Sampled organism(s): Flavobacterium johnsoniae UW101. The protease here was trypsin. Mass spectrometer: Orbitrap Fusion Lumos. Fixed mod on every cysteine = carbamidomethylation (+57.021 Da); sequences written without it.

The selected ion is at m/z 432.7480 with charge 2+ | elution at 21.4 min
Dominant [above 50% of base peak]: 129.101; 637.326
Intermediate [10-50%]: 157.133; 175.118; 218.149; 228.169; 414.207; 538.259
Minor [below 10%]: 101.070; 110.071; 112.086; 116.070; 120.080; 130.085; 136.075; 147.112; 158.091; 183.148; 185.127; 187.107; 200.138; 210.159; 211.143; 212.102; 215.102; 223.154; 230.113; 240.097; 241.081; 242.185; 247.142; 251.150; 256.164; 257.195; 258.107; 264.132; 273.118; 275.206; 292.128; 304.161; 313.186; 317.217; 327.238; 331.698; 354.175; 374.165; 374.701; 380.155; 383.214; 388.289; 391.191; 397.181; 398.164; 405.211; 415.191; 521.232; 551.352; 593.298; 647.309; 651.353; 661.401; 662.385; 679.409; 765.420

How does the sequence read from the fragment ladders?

The neutral mass is 863.481 Da for the 2+ precursor at m/z 432.7480.

y series, C-terminal residue first, counted from water plus a proton (19.018):
y1 175.118: +156.100 = R
y3 391.191: +216.073 = possibly D + T, or E + S
y4 538.259: +147.068 = F
y5 637.326: +99.067 = V
y6 765.420: +128.094 = K
Taking the last y ion from MH+ leaves 99.07 = V

b series, reading in from the N-terminus, initial value a proton (1.007):
b2 228.169: +227.162 = possibly K + V
b3 327.238: +99.069 = V

So far the sequence reads VKVF{216.073}R, with masses in place of the unread parts.

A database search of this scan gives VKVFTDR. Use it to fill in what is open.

TD weighs 216.075, for the gap of 216.073.
Total: 863.487 Da calculated, 863.481 Da from the precursor.

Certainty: 99%
Peaks accounted for:
mz,ion
112.086,Imm-R-NH3
120.080,Imm-F
158.091,y1-NH3
175.118,y1
210.159,b2-H2O
211.143,b2-NH3
228.169,b2
247.142,int(VF)
273.118,y2-NH3
327.238,b3
374.165,y3-NH3
374.701,y6-NH3²⁺
383.214,y6²⁺
391.191,y3
521.232,y4-NH3
538.259,y4
637.326,y5
765.420,y6